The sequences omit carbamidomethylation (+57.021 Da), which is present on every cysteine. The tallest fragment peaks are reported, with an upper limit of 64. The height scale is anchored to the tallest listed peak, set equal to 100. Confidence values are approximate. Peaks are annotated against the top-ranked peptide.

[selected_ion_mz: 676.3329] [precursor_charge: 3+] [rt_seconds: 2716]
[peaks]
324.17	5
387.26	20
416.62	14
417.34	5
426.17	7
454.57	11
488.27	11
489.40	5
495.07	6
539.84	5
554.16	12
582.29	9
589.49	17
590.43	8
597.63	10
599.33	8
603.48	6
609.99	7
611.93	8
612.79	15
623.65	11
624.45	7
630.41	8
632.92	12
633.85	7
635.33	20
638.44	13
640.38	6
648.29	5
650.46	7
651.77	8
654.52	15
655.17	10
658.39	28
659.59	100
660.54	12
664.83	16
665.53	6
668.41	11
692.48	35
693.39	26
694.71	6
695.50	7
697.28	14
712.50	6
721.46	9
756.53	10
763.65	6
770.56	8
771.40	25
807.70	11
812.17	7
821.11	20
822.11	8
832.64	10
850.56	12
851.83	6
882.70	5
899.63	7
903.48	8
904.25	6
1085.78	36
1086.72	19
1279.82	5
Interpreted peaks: 387.26: y3, 488.27: y4, 554.16: b11++, 589.49: b12++, 632.92: b13++, 635.33: y5, 659.59: b14-H2O++, 668.41: b14++, 692.48: y6, 697.28: b15++, 763.65: y7, 770.56: b16++, 812.17: b17-H2O++, 821.11: b17++, 850.56: y8, 903.48: y9-H2O
Candidates:
- VDEHGADALVVASAGFTPDR, probability 90%
Mass error: +0.6 ppm; Backbone bonds with an ion: 7 of 19; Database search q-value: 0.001; Source protein: Leucine-binding protein domain-containing protein (ACA1_279470, L8H749); Residues: 436-455; Species: Acanthamoeba castellanii; Termini: one end was not made by the enzyme

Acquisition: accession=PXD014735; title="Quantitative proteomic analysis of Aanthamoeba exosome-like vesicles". Taxonomy: Acanthamoeba castellanii. The study characterises extracellular vesicles released by the free-living amoeba Acanthamoeba castellanii and tests their effects on host cells. Vesicles purified from culture supernatant were profiled by label-free LC-MS/MS proteomics in a single run. Sample conditions: strain: ATCC 30010; material: extracellular vesicles from culture supernatant; medium: PYG medium (proteose peptone yeast extract glucose); extract: exosome-like vesicle protein, trypsin digest, desalted. Enzyme: trypsin. Precursors were fragmented using CID; instrument: LTQ Orbitrap. Fragment tolerance: 0.5 m/z.